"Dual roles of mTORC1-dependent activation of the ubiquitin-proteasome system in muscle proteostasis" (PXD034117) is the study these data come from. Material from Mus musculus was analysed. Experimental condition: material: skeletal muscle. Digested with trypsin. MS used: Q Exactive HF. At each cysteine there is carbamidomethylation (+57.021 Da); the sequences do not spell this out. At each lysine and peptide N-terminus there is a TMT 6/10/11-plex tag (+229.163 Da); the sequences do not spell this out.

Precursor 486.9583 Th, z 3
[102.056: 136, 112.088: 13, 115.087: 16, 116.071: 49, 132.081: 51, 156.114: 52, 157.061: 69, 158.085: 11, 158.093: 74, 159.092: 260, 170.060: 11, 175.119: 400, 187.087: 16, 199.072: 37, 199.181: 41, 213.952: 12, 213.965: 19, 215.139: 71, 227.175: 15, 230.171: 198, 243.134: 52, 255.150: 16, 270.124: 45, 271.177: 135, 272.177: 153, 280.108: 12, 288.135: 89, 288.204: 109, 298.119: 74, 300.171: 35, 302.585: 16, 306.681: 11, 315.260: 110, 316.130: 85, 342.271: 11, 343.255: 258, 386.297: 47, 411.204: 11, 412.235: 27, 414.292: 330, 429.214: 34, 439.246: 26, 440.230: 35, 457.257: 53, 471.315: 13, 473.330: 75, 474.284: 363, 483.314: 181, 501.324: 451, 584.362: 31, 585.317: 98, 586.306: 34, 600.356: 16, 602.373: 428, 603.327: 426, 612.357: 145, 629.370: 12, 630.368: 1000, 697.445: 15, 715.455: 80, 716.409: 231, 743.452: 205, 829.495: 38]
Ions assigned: 175.12 (y1 +R), 288.20 (y2 +I), 474.28 (y3 +W), 603.33 (y4 +E), 716.41 (y5 +L), 829.50 (y6 +L), 343.26 (b1 +L), 414.29 (b2 +A), 501.32 (b3 +S), 630.37 (b4 +E), 743.45 (b5 +L), 158.09 (y1-NH3), 271.18 (y2-NH3), 457.26 (y3-NH3), 585.32 (y4-H2O), 586.31 (y4-NH3), 483.31 (b3-H2O), 612.36 (b4-H2O), 315.26 (a1), 386.30 (a2), 473.33 (a3), 602.37 (a4), 715.46 (a5), 199.18 (internal-LL-CO), 215.14 (internal-EL-CO), 227.18 (internal-LL), 243.13 (internal-EL), 272.18 (internal-WI-CO), 288.14 (internal-EW-CO), 298.12 (internal-EW-H2O), 300.17 (internal-WI), 316.13 (internal-EW), 411.20 (internal-LEW-H2O), 429.21 (internal-LEW), 102.06 (immonium E), 112.09 (immonium R-NH3), 159.09 (immonium W), 230.17 (cleaved tag)
Best hit: LASELLEWIR (near certain, 99%)
Modifications: only the fixed ones
Theoretical neutral mass: 1457.8445 Da
Mass error: +5.9 ppm
Matched intensity: 91%
Bond coverage: 9 of 9
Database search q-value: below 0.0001
Order taken from the database: none